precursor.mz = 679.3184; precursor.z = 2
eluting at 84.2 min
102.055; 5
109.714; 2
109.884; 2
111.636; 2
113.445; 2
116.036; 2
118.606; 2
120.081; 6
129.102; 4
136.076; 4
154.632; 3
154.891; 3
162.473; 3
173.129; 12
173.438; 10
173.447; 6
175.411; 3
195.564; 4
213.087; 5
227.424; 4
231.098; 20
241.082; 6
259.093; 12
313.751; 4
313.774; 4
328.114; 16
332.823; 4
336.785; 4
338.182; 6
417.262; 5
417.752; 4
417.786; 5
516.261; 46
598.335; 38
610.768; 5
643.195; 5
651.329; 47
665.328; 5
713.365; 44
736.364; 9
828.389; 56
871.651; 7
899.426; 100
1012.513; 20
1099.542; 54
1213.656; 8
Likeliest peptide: EESLADDLFRY (confidence 99%)
Molecular formula: C60H88N14O22
Monoisotopic mass: 1356.6198 Da
Cleavages seen: 7 of 10
From protein: Nibrin (NBN, O60934)
Location: 736-746
Protein's organism: Homo sapiens
Residues the ladder does not order: L8-F9, R10-Y11
Peak annotations: 338.182 = y2, 598.335 = y4, 713.365 = y5, 828.389 = y6, 899.426 = y7, 1012.513 = y8, 1099.542 = y9, 259.093 = b2, 241.082 = b2-H2O, 328.114 = b3-H2O, 102.055 = a1, 231.098 = a2, 417.262 = internal LFR, 120.081 = F immonium, 136.076 = Y immonium

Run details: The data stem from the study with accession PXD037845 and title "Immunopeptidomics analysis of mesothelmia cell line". Sample: Homo sapiens. The peptides under study were measured in the absence of a protease digestion step. MS instrument: Orbitrap Fusion.